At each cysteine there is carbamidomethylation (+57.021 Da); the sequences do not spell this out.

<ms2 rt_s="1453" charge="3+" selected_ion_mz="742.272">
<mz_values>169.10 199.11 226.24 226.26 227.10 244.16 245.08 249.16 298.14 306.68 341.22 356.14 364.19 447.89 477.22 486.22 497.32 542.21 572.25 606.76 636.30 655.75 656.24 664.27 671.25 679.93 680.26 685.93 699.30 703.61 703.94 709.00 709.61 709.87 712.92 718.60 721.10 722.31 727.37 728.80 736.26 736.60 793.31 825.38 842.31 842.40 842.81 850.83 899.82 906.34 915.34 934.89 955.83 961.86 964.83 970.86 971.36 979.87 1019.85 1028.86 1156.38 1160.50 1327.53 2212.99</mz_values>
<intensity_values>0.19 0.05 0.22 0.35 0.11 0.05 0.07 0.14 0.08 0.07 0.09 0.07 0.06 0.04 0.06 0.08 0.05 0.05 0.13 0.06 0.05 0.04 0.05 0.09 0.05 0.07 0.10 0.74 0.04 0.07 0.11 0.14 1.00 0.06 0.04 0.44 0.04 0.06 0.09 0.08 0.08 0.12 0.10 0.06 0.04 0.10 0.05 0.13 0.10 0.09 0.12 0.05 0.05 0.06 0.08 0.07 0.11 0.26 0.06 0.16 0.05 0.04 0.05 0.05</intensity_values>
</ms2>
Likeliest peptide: APEEDEEDS(+79.97)GDEDDDRPPK
Confidence in the match: 99%
Could also be: n/a
Elemental formula: C84H126N23O46P
Theoretical neutral mass: 2223.7965 Da
Measured neutral mass: 2223.794 Da
Order not shown by the fragments: A1-P2, E7-D8, G10-D11, P18-K19
Ion assignments:
244.16 y(2)
341.22 y(3)
497.32 y(4)
249.16 y(4)^2+
306.68 y(5)^2+
727.37 y(6)
364.19 y(6)^2+
842.40 y(7)
486.22 y(8)^2+
572.25 y(10)^2+
655.75 y(11)^2+
842.31 y(14)^2+
899.82 y(15)^2+
1028.86 y(17)^2+
169.10 b(2)
298.14 b(3)
542.21 b(5)
671.25 b(6)
825.38 y(7)-NH3
477.22 y(8)-H2O^2+
606.76 y(11)-H3PO4^2+
1327.53 y(12)-H3PO4
664.27 y(12)-H3PO4^2+
728.80 y(13)-H3PO4^2+
793.31 y(14)-H3PO4^2+
850.83 y(15)-H3PO4^2+
915.34 y(16)-H3PO4^2+
955.83 y(16)-NH3^2+
979.87 y(17)-H3PO4^2+
1019.85 y(17)-H2O^2+
1156.38 b(11)-H3PO4
709.61 p-H3PO4^3+
736.26 p-H2O^3+
736.60 p-NH3^3+
199.11 internal-PE-CO
227.10 internal-PE
245.08 internal-ED
356.14 internal-PEE
656.24 y(11)^2+ iso1
842.81 y(14)^2+ iso1

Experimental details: Taxonomy: Arabidopsis thaliana. Conditions of this sample: strain: Col-0; genotype: wild type; material: root; treatment: abscisic acid (ABA); dose: 50 µM; time: 0 min; extract: phosphopeptide enrichment (HAMMOC). The protein sample was treated with trypsin for digestion. The measurements used Q Exactive as the mass spectrometer and HCD for fragmentation.